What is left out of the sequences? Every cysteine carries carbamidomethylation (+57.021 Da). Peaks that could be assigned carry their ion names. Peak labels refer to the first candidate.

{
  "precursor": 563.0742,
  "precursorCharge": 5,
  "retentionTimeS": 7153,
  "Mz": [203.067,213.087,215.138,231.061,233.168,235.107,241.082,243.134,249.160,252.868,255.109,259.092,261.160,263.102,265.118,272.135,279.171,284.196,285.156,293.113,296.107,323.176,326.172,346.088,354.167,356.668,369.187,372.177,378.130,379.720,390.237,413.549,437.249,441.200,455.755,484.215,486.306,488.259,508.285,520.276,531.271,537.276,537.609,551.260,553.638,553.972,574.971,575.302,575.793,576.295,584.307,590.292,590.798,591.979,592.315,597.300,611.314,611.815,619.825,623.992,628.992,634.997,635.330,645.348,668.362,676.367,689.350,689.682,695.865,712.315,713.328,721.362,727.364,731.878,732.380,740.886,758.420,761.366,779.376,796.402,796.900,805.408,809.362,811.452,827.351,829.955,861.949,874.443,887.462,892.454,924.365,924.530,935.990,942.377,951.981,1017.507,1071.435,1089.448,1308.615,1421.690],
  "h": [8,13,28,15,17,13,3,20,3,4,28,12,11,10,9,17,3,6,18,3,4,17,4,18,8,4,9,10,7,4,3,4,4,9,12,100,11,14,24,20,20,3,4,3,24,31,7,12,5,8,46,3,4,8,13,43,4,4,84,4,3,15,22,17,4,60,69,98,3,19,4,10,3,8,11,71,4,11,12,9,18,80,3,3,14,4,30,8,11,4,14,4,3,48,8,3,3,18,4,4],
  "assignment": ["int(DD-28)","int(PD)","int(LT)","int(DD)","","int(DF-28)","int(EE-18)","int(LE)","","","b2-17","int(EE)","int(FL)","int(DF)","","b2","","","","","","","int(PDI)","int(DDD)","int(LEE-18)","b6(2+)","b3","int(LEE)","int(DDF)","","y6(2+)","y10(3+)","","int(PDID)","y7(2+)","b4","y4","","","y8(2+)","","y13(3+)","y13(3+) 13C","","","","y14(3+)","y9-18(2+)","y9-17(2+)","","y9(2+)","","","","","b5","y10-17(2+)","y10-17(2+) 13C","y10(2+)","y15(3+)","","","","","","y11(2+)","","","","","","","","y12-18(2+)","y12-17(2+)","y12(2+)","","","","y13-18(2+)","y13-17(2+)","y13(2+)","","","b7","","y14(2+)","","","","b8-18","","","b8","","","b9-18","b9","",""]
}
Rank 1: DRPDIDDDFLEELAQEMHRPLTR
Estimated confidence: 0.99
PTMs: none | Formula: C119H187N35O42S | Monoisotopic mass: 2810.3294 Da | From protein: E3 UFM1-protein ligase 1 homolog (v1g184952, A7S2N8) | Protein positions: 490-512 | Precursor neutral mass: 2810.335 Da | Stretches of unproven order: D1-R2, H18-R19, P20-R23

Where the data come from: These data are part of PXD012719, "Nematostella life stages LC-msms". The sample material stems from Nematostella vectensis. The peptides come from proteins digested with trypsin. The instrument was Q Exactive, and the fragmentation method was HCD.